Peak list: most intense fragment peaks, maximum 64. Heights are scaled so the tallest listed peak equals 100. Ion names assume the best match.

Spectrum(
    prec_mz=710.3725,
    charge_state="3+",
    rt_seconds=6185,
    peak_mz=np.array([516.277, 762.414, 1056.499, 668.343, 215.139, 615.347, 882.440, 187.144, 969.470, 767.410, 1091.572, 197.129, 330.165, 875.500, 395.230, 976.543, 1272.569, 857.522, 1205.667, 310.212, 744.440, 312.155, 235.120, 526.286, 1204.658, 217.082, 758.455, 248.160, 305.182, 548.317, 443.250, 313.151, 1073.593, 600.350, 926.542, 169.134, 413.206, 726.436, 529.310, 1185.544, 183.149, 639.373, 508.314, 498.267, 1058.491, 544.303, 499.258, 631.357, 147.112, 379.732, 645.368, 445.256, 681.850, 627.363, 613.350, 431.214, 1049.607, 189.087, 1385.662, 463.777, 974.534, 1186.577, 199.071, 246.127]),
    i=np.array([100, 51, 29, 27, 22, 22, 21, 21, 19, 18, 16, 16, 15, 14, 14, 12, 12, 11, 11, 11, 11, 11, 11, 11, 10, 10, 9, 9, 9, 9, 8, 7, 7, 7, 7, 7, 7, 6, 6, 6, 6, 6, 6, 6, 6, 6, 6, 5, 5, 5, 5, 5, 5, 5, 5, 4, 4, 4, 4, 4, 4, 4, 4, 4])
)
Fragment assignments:
mz,ion
147.112,y1
248.160,y2
395.230,y3
508.314,y4
668.343,y5
767.410,y6
882.440,y7
969.470,y8
1056.499,y9
1185.544,y10
1272.569,y11
1385.662,y12
197.129,b2
310.212,b3
631.357,b6
744.440,b7
857.522,b8
1073.593,b10
681.850,b13^2
613.350,b6-H2O
726.436,b7-H2O
926.542,b9-H2O
463.777,b9-H2O^2
169.134,a2
312.155,int(LSE-H2O)
330.165,int(LSE)
445.256,int(PLPH)
548.317,int(PHSIL)
645.368,int(PLPHSI)
Best candidate: VPLPHSILSESSDVC[+57.0215]LFTK, 99%
Modifications: carbamidomethylation on C15
Monoisotopic mass: 2128.0874 Da
Mass error: +3.9 ppm
Protein match: Ribosomal L1 domain-containing protein 1 (Rsl1d1, Q8BVY0)
Position in protein: 82-100
Species: Mus musculus
Neutral mass: 2128.096 Da
Another precursor seems to contribute: LTLDTIFVPNTGK, charge 2, m/z 709.90; its peaks: b2 215.139, y3 305.182, b4 443.250, y5 516.277, y6 615.347, y7 762.414, y8 875.500, y9 976.543, y10 1091.572, y11 1204.658

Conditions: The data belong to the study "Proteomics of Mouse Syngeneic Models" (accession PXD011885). Source species: Mus musculus. Sample conditions: strain: 4T1; tumor type: breast cancer; extract: membrane-enriched fraction. Digested with trypsin. Mass spectrometer: Q Exactive. Fragmentation method: HCD.